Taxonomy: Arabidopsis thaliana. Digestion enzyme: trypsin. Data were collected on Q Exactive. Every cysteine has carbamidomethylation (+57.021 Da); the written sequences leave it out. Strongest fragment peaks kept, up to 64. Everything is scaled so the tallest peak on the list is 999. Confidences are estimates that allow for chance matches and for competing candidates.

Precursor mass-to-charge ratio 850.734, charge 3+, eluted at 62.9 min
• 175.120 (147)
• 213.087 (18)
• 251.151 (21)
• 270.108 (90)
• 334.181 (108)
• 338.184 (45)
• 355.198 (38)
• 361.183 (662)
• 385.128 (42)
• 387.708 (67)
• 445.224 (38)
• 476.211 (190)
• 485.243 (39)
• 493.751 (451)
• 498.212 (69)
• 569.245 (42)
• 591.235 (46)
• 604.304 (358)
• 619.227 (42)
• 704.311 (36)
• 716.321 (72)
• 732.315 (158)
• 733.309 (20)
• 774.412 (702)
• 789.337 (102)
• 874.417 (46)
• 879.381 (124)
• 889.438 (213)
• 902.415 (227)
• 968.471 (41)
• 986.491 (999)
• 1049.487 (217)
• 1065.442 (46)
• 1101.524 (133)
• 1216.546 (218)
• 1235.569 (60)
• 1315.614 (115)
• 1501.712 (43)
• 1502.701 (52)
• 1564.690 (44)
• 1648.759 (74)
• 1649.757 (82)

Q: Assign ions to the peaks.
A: y1 (175.12), int(DP) (213.09), int(HL) (251.15), int(PDG) (270.11), b3 (334.18), int(SHL) (338.18), y3 (361.18), int(CSH) (385.13), y7++ (387.71), y8++ (445.22), y4 (476.21), y9++ (493.75), int(CSHL) (498.21), y5 (604.30), y7 (774.41), b7 (789.34), y8 (889.44), b8 (902.42), y9-H2O (968.47), y9 (986.49), b9 (1049.49), y10 (1101.52), y11 (1216.55), b10 (1235.57), y12 (1315.61), b13 (1564.69), y14 (1648.76), y14 M+1 (1649.76)

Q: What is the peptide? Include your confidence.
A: AVYACSHLFWVDDPDGIKDGER - 90%

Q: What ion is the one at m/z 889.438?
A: Identity of m/z 889.438: y8 - the last 8 residues (DGIKDGER), charge 1+.